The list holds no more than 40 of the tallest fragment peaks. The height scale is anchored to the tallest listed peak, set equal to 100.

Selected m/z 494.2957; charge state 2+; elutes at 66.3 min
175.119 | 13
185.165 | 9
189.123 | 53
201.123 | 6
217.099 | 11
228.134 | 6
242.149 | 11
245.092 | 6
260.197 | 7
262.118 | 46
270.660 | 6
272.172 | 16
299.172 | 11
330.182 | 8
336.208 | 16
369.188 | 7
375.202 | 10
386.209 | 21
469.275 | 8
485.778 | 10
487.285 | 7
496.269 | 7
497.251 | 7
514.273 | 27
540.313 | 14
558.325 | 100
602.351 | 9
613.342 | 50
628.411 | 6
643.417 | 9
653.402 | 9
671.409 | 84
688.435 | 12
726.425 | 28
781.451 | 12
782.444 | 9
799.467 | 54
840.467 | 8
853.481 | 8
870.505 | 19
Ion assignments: 189.123 y2 +AV, 602.351 y6, 487.285 b5, 558.325 b6 +A, 671.409 b7 +I, 336.208 b7^2+, 799.467 b8 +Q, 870.505 b9 +A, 299.172 y3-H2O, 469.275 b5-H2O, 540.313 b6-H2O, 270.660 b6-H2O^2+, 653.402 b7-H2O, 781.451 b8-H2O, 782.444 b8-NH3, 853.481 b9-NH3, 643.417 a7, 485.778 p-NH3^2+, 201.123 internal SI, 242.149 internal IQ
Candidate: KGSITAIQAV - confident
Elemental formula: C43H78N12O14
Calculated monoisotopic mass: 986.5760 Da
Share of listed intensity explained: 60%
Protein's organism: Aquifex aeolicus
Order taken from the database: K1-I4

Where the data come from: The sample under study is from Aquifex aeolicus. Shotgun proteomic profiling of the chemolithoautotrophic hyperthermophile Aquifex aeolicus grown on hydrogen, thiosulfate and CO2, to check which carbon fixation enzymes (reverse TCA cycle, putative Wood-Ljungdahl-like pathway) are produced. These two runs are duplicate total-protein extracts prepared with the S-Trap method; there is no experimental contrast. The sample: strain: VF5; material: cells; medium: SME mineral medium with thiosulfate under H2/CO2; time: late exponential phase; extract: total protein extract (5% SDS), S-Trap digestion. The sample was digested using trypsin. MS2 spectra: HCD, acquired on Q Exactive.